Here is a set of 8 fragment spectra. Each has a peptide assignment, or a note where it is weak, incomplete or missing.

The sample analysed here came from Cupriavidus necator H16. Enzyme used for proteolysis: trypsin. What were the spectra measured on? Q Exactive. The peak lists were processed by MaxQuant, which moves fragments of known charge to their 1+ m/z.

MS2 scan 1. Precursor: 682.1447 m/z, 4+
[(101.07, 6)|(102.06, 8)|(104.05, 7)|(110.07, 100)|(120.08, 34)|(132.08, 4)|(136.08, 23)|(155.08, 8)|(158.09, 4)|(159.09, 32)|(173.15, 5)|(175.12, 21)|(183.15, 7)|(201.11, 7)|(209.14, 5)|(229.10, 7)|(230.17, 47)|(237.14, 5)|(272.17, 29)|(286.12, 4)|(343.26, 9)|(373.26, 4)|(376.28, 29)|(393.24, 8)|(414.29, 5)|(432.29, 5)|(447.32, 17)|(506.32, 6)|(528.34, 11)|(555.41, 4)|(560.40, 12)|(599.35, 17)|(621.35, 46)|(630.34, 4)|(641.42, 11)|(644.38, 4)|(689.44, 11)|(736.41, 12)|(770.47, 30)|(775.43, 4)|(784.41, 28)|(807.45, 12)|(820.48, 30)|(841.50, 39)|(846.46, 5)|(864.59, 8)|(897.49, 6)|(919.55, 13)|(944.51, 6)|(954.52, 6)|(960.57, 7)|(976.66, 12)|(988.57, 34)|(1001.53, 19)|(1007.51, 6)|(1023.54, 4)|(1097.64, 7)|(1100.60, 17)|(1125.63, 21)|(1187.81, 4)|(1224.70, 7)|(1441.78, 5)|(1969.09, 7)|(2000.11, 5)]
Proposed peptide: (+229.16)-IENALTK(+229.16)DEILELYMNK(+229.16) picked at isotope +1 (0.50)
Ion assignments:
[(101.07, 6) ?|(102.06, 8) immonium E|(104.05, 7) immonium M|(110.07, 100) ?|(120.08, 34) ?|(132.08, 4) ?|(136.08, 23) immonium Y|(155.08, 8) ?|(158.09, 4) ?|(159.09, 32) ?|(173.15, 5) ?|(175.12, 21) ?|(183.15, 7) ?|(201.11, 7) ?|(209.14, 5) ?|(229.10, 7) ?|(230.17, 47) ?|(237.14, 5) ?|(272.17, 29) ?|(286.12, 4) ?|(343.26, 9) b1|(373.26, 4) ?|(376.28, 29) y1|(393.24, 8) ?|(414.29, 5) ?|(432.29, 5) ?|(447.32, 17) ?|(506.32, 6) ?|(528.34, 11) ?|(555.41, 4) ?|(560.40, 12) ?|(599.35, 17) ?|(621.35, 46) y3|(630.34, 4) ?|(641.42, 11) ?|(644.38, 4) ?|(689.44, 11) ?|(736.41, 12) ?|(770.47, 30) b5|(775.43, 4) ?|(784.41, 28) y4|(807.45, 12) ?|(820.48, 30) ?|(841.50, 39) b11-NH3++|(846.46, 5) ?|(864.59, 8) ?|(897.49, 6) y5|(919.55, 13) ?|(944.51, 6) ?|(954.52, 6) ?|(960.57, 7) ?|(976.66, 12) ?|(988.57, 34) ?|(1001.53, 19) ?|(1007.51, 6) ?|(1023.54, 4) ?|(1097.64, 7) ?|(1100.60, 17) ?|(1125.63, 21) ?|(1187.81, 4) ?|(1224.70, 7) ?|(1441.78, 5) ?|(1969.09, 7) ?|(2000.11, 5) ?]

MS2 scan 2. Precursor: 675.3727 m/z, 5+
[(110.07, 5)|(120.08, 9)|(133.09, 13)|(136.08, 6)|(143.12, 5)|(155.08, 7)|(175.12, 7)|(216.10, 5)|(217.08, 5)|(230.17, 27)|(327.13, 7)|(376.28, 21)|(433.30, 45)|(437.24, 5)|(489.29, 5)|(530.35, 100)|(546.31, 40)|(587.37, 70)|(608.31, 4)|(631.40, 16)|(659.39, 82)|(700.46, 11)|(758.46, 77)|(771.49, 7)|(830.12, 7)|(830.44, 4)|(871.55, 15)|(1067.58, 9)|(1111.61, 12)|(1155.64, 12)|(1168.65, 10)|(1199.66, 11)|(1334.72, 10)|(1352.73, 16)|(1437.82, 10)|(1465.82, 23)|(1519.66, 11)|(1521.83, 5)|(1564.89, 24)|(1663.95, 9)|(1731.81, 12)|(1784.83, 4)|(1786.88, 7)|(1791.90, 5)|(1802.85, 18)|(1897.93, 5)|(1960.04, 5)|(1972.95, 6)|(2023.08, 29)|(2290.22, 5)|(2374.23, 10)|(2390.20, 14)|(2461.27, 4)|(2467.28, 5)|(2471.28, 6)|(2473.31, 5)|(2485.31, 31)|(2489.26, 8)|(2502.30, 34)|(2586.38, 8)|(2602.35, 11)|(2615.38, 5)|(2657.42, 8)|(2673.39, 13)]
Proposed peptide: (+229.16)-TASGIVIPDNAAEK(+229.16)PDQGEVLAIGPGK(+229.16), carrying a calcium ion in place of two protons (+37.947 Da) at an undetermined site (0.90)
Ion assignments:
[(110.07, 5) ?|(120.08, 9) ?|(133.09, 13) ?|(136.08, 6) ?|(143.12, 5) ?|(155.08, 7) GP internal|(175.12, 7) ?|(216.10, 5) ASG internal|(217.08, 5) ?|(230.17, 27) whole tag|(327.13, 7) PDN internal|(376.28, 21) y1|(433.30, 45) y2|(437.24, 5) ?|(489.29, 5) b3|(530.35, 100) y3|(546.31, 40) b4|(587.37, 70) y4|(608.31, 4) ?|(631.40, 16) a5|(659.39, 82) b5|(700.46, 11) y5|(758.46, 77) b6|(771.49, 7) y6|(830.12, 7) ?|(830.44, 4) ?|(871.55, 15) b7|(1067.58, 9) ?|(1111.61, 12) ?|(1155.64, 12) ?|(1168.65, 10) ?|(1199.66, 11) ?|(1334.72, 10) ?|(1352.73, 16) ?|(1437.82, 10) ?|(1465.82, 23) ?|(1519.66, 11) ?|(1521.83, 5) y26++|(1564.89, 24) ?|(1663.95, 9) ?|(1731.81, 12) ?|(1784.83, 4) ?|(1786.88, 7) ?|(1791.90, 5) ?|(1802.85, 18) ?|(1897.93, 5) ?|(1960.04, 5) ?|(1972.95, 6) ?|(2023.08, 29) ?|(2290.22, 5) y18|(2374.23, 10) ?|(2390.20, 14) b19|(2461.27, 4) a20|(2467.28, 5) ?|(2471.28, 6) b20-H2O|(2473.31, 5) ?|(2485.31, 31) ?|(2489.26, 8) b20|(2502.30, 34) y20|(2586.38, 8) ?|(2602.35, 11) b21|(2615.38, 5) y21|(2657.42, 8) ?|(2673.39, 13) b22]

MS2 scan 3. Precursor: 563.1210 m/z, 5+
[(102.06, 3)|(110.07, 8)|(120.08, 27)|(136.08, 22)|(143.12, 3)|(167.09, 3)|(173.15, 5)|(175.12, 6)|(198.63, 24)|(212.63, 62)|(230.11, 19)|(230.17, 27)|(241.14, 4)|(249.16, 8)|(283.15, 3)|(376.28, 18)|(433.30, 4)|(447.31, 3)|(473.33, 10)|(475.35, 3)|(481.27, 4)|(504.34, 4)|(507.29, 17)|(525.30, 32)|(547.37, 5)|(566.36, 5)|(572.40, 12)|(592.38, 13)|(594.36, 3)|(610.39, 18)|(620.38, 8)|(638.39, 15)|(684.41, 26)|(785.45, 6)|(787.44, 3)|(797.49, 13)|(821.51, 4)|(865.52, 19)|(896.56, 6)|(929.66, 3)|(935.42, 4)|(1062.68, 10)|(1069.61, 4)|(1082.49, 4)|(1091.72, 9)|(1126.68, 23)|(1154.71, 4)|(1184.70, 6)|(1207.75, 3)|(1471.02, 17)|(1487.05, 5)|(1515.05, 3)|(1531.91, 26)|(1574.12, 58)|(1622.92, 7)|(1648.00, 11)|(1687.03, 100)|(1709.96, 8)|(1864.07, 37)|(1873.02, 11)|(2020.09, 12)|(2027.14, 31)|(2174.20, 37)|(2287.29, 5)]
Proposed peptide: (+229.16)-H(+57.02)TLFYSEGNRLDYK(+229.16)PVK(+229.16) (0.90)
Precursor mass error: -0.1 ppm; Explained intensity: 44%; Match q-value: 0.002; Order not shown by the fragments: S6-E7, G8-L11, D12-Y13
Ion assignments:
[(102.06, 3) immonium E|(110.07, 8) immonium H|(120.08, 27) immonium F|(136.08, 22) immonium Y|(143.12, 3) ?|(167.09, 3) ?|(173.15, 5) ?|(175.12, 6) ?|(198.63, 24) ?|(212.63, 62) b1++|(230.11, 19) ?|(230.17, 27) whole tag|(241.14, 4) ?|(249.16, 8) ?|(283.15, 3) ?|(376.28, 18) y1|(433.30, 4) ?|(447.31, 3) ?|(473.33, 10) ?|(475.35, 3) y2|(481.27, 4) ?|(504.34, 4) ?|(507.29, 17) b2-H2O|(525.30, 32) b2|(547.37, 5) ?|(566.36, 5) ?|(572.40, 12) y3|(592.38, 13) ?|(594.36, 3) ?|(610.39, 18) a3|(620.38, 8) b3-H2O|(638.39, 15) b3|(684.41, 26) ?|(785.45, 6) b4|(787.44, 3) ?|(797.49, 13) ?|(821.51, 4) ?|(865.52, 19) ?|(896.56, 6) ?|(929.66, 3) y4|(935.42, 4) ?|(1062.68, 10) ?|(1069.61, 4) ?|(1082.49, 4) ?|(1091.72, 9) ?|(1126.68, 23) ?|(1154.71, 4) ?|(1184.70, 6) ?|(1207.75, 3) y6|(1471.02, 17) ?|(1487.05, 5) ?|(1515.05, 3) ?|(1531.91, 26) ?|(1574.12, 58) ?|(1622.92, 7) ?|(1648.00, 11) y10|(1687.03, 100) ?|(1709.96, 8) ?|(1864.07, 37) y12|(1873.02, 11) ?|(2020.09, 12) ?|(2027.14, 31) y13|(2174.20, 37) y14|(2287.29, 5) y15]

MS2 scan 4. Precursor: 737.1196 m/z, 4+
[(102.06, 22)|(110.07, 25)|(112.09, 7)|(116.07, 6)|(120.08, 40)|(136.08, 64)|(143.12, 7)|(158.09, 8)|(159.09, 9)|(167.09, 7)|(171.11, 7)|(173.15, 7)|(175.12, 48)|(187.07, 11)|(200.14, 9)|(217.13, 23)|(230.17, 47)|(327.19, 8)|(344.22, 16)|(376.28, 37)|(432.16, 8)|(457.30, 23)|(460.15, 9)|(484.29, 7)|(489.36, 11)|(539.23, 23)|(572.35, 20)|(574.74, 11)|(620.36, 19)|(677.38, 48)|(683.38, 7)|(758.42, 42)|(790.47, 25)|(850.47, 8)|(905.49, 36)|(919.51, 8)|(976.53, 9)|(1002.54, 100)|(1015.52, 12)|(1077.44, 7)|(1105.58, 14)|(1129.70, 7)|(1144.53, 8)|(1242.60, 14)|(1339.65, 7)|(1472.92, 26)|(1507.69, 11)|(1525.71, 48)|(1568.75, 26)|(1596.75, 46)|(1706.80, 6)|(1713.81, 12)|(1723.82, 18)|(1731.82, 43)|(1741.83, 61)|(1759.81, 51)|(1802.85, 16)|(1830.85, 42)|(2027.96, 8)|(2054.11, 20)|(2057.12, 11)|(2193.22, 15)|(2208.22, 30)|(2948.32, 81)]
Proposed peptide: (+229.16)-NLYGLEGEVPEGAYAIPFGEANIVR + a calcium ion in place of two protons (+37.947 Da) (site open) (0.90)
Ion assignments:
[(102.06, 22) immonium E|(110.07, 25) ?|(112.09, 7) immonium R-NH3|(116.07, 6) ?|(120.08, 40) immonium F|(136.08, 64) immonium Y|(143.12, 7) GL-CO internal|(158.09, 8) y1-NH3|(159.09, 9) ?|(167.09, 7) ?|(171.11, 7) GL internal|(173.15, 7) ?|(175.12, 48) y1|(187.07, 11) EG internal|(200.14, 9) ?|(217.13, 23) ?|(230.17, 47) whole tag|(327.19, 8) ?|(344.22, 16) b1|(376.28, 37) ?|(432.16, 8) ?|(457.30, 23) b2|(460.15, 9) ?|(484.29, 7) y4-NH3|(489.36, 11) ?|(539.23, 23) ?|(572.35, 20) y5|(574.74, 11) ?|(620.36, 19) b3|(677.38, 48) b4|(683.38, 7) y6-H2O|(758.42, 42) y7|(790.47, 25) b5|(850.47, 8) ?|(905.49, 36) y8|(919.51, 8) b6|(976.53, 9) b7|(1002.54, 100) y9|(1015.52, 12) ?|(1077.44, 7) ?|(1105.58, 14) ?|(1129.70, 7) ?|(1144.53, 8) ?|(1242.60, 14) b9|(1339.65, 7) b10|(1472.92, 26) ?|(1507.69, 11) b12-H2O|(1525.71, 48) b12|(1568.75, 26) a13|(1596.75, 46) b13|(1706.80, 6) ?|(1713.81, 12) ?|(1723.82, 18) ?|(1731.82, 43) a14|(1741.83, 61) ?|(1759.81, 51) b14|(1802.85, 16) a15|(1830.85, 42) b15|(2027.96, 8) ?|(2054.11, 20) ?|(2057.12, 11) ?|(2193.22, 15) ?|(2208.22, 30) ?|(2948.32, 81) ?]

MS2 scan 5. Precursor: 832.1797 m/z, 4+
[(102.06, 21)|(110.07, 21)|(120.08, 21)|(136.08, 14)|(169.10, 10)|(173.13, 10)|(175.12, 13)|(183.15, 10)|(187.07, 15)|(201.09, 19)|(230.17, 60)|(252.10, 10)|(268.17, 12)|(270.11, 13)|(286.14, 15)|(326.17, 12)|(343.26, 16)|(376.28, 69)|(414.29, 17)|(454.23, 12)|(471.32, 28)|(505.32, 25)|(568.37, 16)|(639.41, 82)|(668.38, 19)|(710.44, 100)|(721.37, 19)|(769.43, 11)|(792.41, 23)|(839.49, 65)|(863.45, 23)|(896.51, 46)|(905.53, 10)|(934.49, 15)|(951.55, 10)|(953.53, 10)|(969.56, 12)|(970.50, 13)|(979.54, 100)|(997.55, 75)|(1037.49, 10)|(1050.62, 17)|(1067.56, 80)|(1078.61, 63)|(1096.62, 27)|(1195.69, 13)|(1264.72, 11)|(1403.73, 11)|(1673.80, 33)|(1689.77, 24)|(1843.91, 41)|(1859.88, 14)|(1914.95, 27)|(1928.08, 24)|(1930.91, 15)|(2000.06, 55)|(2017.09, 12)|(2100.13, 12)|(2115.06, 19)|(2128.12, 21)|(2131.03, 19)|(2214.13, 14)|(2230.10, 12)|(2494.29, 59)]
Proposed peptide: (+229.16)-LAGPAAEGTVVSLAGLPLDQMPGGSTYEK(+229.16) with a calcium ion in place of two protons (+37.947 Da) (unlocalised) (0.90)
Ion assignments:
[(102.06, 21) immonium E|(110.07, 21) ?|(120.08, 21) ?|(136.08, 14) immonium Y|(169.10, 10) PA internal|(173.13, 10) ?|(175.12, 13) ?|(183.15, 10) ?|(187.07, 15) EG internal|(201.09, 19) AE internal|(230.17, 60) whole tag|(252.10, 10) ?|(268.17, 12) GLP internal|(270.11, 13) ?|(286.14, 15) ?|(326.17, 12) ?|(343.26, 16) b1|(376.28, 69) y1|(414.29, 17) b2|(454.23, 12) ?|(471.32, 28) b3|(505.32, 25) y2|(568.37, 16) b4|(639.41, 82) b5|(668.38, 19) y3|(710.44, 100) b6|(721.37, 19) ?|(769.43, 11) y4|(792.41, 23) ?|(839.49, 65) b7|(863.45, 23) ?|(896.51, 46) b8|(905.53, 10) ?|(934.49, 15) ?|(951.55, 10) ?|(953.53, 10) ?|(969.56, 12) a9|(970.50, 13) ?|(979.54, 100) b9-H2O|(997.55, 75) b9|(1037.49, 10) ?|(1050.62, 17) ?|(1067.56, 80) y8|(1078.61, 63) b10-H2O|(1096.62, 27) b10|(1195.69, 13) b11|(1264.72, 11) b12-H2O|(1403.73, 11) ?|(1673.80, 33) ?|(1689.77, 24) y13|(1843.91, 41) ?|(1859.88, 14) y15|(1914.95, 27) ?|(1928.08, 24) ?|(1930.91, 15) y16|(2000.06, 55) b19|(2017.09, 12) ?|(2100.13, 12) a20|(2115.06, 19) ?|(2128.12, 21) b20|(2131.03, 19) y18|(2214.13, 14) ?|(2230.10, 12) y19|(2494.29, 59) ?]

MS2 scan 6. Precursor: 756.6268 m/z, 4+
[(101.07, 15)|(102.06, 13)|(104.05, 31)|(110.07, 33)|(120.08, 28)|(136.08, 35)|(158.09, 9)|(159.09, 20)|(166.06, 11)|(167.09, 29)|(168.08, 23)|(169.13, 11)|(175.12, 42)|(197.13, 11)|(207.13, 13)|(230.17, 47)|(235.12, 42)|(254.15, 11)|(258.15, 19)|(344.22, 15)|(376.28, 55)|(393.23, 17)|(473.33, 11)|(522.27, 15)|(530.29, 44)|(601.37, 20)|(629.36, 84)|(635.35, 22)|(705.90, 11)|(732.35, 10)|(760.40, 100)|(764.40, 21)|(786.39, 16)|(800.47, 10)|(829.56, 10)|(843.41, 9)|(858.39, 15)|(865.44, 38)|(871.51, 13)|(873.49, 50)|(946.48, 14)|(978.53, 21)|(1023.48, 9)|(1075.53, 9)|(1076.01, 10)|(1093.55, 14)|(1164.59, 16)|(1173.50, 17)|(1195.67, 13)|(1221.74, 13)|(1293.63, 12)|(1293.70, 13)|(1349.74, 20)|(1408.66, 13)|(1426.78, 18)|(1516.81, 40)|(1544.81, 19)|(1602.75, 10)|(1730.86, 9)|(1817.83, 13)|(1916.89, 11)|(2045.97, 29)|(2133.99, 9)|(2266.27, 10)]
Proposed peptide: (+229.16)-NWVMIPHVTNH(+57.02)DEADITELEAFR (0.85)
Precursor mass error: -1.0 ppm; Explained intensity: 63%; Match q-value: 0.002; Order not shown by the fragments: P6-H7, T9-N10, A21-F22
Ion assignments:
[(101.07, 15) ?|(102.06, 13) immonium E|(104.05, 31) immonium M|(110.07, 33) immonium H|(120.08, 28) immonium F|(136.08, 35) ?|(158.09, 9) y1-NH3|(159.09, 20) immonium W|(166.06, 11) ?|(167.09, 29) ?|(168.08, 23) ?|(169.13, 11) ?|(175.12, 42) y1|(197.13, 11) ?|(207.13, 13) PH-CO internal|(230.17, 47) whole tag|(235.12, 42) PH internal|(254.15, 11) ?|(258.15, 19) ?|(344.22, 15) b1|(376.28, 55) ?|(393.23, 17) y3|(473.33, 11) ?|(522.27, 15) y4|(530.29, 44) b2|(601.37, 20) a3|(629.36, 84) b3|(635.35, 22) y5|(705.90, 11) ?|(732.35, 10) ?|(760.40, 100) b4|(764.40, 21) y6|(786.39, 16) ?|(800.47, 10) ?|(829.56, 10) ?|(843.41, 9) ?|(858.39, 15) ?|(865.44, 38) y7|(871.51, 13) ?|(873.49, 50) b5|(946.48, 14) ?|(978.53, 21) y8|(1023.48, 9) b15++|(1075.53, 9) ?|(1076.01, 10) y18++|(1093.55, 14) y9|(1164.59, 16) y10|(1173.50, 17) ?|(1195.67, 13) ?|(1221.74, 13) ?|(1293.63, 12) y11|(1293.70, 13) ?|(1349.74, 20) ?|(1408.66, 13) y12|(1426.78, 18) ?|(1516.81, 40) ?|(1544.81, 19) ?|(1602.75, 10) y13|(1730.86, 9) b12|(1817.83, 13) y15|(1916.89, 11) y16|(2045.97, 29) b15|(2133.99, 9) y18-NH3|(2266.27, 10) ?]

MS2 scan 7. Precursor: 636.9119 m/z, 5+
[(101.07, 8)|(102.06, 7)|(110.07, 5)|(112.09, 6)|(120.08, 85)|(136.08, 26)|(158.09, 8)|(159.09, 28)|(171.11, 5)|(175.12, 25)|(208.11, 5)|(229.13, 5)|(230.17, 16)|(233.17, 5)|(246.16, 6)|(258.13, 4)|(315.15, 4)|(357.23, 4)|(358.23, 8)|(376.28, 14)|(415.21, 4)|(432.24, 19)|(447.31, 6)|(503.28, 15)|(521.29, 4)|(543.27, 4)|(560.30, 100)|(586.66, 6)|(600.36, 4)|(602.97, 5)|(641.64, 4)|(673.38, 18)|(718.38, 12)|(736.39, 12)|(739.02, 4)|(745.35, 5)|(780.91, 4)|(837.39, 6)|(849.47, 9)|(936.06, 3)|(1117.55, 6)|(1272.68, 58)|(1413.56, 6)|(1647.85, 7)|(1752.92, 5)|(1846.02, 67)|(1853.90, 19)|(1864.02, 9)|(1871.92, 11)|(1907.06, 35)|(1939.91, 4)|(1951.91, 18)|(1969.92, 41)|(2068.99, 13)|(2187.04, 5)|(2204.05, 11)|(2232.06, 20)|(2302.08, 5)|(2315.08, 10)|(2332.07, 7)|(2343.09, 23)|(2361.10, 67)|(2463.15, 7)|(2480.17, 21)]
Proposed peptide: (+229.16)-QYQSLVPEGSINRDDVYEFLGAWAR + a calcium ion in place of two protons (+37.947 Da) (site open) (0.90)
Ion assignments:
[(101.07, 8) immonium Q|(102.06, 7) immonium E|(110.07, 5) ?|(112.09, 6) immonium R-NH3|(120.08, 85) immonium F|(136.08, 26) immonium Y|(158.09, 8) y1-NH3|(159.09, 28) immonium W|(171.11, 5) LG internal|(175.12, 25) y1|(208.11, 5) y3-NH3++|(229.13, 5) y2-NH3|(230.17, 16) whole tag|(233.17, 5) ?|(246.16, 6) y2|(258.13, 4) AW internal|(315.15, 4) GAW internal|(357.23, 4) ?|(358.23, 8) b1|(376.28, 14) ?|(415.21, 4) y3-NH3|(432.24, 19) y3|(447.31, 6) ?|(503.28, 15) y4|(521.29, 4) b2|(543.27, 4) y5-NH3|(560.30, 100) y5|(586.66, 6) ?|(600.36, 4) ?|(602.97, 5) ?|(641.64, 4) ?|(673.38, 18) y6|(718.38, 12) b4-H2O|(736.39, 12) b4|(739.02, 4) ?|(745.35, 5) ?|(780.91, 4) ?|(837.39, 6) ?|(849.47, 9) b5|(936.06, 3) ?|(1117.55, 6) ?|(1272.68, 58) ?|(1413.56, 6) ?|(1647.85, 7) ?|(1752.92, 5) ?|(1846.02, 67) ?|(1853.90, 19) ?|(1864.02, 9) ?|(1871.92, 11) ?|(1907.06, 35) ?|(1939.91, 4) ?|(1951.91, 18) b15-H2O|(1969.92, 41) b15|(2068.99, 13) b16|(2187.04, 5) ?|(2204.05, 11) a17|(2232.06, 20) b17|(2302.08, 5) ?|(2315.08, 10) ?|(2332.07, 7) y20|(2343.09, 23) b18-H2O|(2361.10, 67) b18|(2463.15, 7) ?|(2480.17, 21) ?]

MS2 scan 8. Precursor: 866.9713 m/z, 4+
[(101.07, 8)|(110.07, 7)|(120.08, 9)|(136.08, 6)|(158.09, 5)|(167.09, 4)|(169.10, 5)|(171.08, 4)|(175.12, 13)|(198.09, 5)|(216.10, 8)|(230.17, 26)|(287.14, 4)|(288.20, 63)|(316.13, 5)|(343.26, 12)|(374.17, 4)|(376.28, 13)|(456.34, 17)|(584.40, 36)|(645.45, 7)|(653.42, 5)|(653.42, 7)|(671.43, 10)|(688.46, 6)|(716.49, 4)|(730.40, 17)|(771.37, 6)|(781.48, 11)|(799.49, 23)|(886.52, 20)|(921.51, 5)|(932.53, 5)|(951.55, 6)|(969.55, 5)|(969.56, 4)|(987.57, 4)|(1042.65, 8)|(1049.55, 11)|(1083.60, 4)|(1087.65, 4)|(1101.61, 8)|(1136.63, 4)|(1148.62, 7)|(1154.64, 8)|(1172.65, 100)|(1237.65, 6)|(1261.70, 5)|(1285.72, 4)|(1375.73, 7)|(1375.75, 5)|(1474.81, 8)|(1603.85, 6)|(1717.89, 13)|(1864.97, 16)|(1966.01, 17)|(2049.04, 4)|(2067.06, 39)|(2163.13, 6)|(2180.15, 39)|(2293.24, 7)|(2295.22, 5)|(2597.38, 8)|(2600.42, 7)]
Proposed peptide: (+229.16)-LGFTFHFSAPP(+15.99)GYQLDPAMVPASAAGLVK(+229.16) picked at isotope +1 (0.60); alternatively (+229.16)-LGFTFHFSAPPGYQLDPAM(+15.99)VPASAAGLVK(+229.16) picked at isotope +1 (0.20)
Ion assignments (best match):
[(101.07, 8) immonium Q|(110.07, 7) immonium H|(120.08, 9) immonium F|(136.08, 6) immonium Y|(158.09, 5) ?|(167.09, 4) ?|(169.10, 5) ?|(171.08, 4) ?|(175.12, 13) ?|(198.09, 5) ?|(216.10, 8) ?|(230.17, 26) whole tag|(287.14, 4) ?|(288.20, 63) ?|(316.13, 5) ?|(343.26, 12) b1|(374.17, 4) ?|(376.28, 13) y1|(456.34, 17) ?|(584.40, 36) ?|(645.45, 7) y4|(653.42, 5) ?|(653.42, 7) ?|(671.43, 10) ?|(688.46, 6) ?|(716.49, 4) y5|(730.40, 17) ?|(771.37, 6) ?|(781.48, 11) ?|(799.49, 23) ?|(886.52, 20) ?|(921.51, 5) ?|(932.53, 5) b6|(951.55, 6) ?|(969.55, 5) ?|(969.56, 4) ?|(987.57, 4) ?|(1042.65, 8) y9|(1049.55, 11) ?|(1083.60, 4) ?|(1087.65, 4) ?|(1101.61, 8) ?|(1136.63, 4) ?|(1148.62, 7) b8-H2O|(1154.64, 8) ?|(1172.65, 100) ?|(1237.65, 6) b9|(1261.70, 5) ?|(1285.72, 4) ?|(1375.73, 7) ?|(1375.75, 5) ?|(1474.81, 8) ?|(1603.85, 6) ?|(1717.89, 13) ?|(1864.97, 16) ?|(1966.01, 17) ?|(2049.04, 4) ?|(2067.06, 39) ?|(2163.13, 6) ?|(2180.15, 39) ?|(2293.24, 7) ?|(2295.22, 5) ?|(2597.38, 8) ?|(2600.42, 7) ?]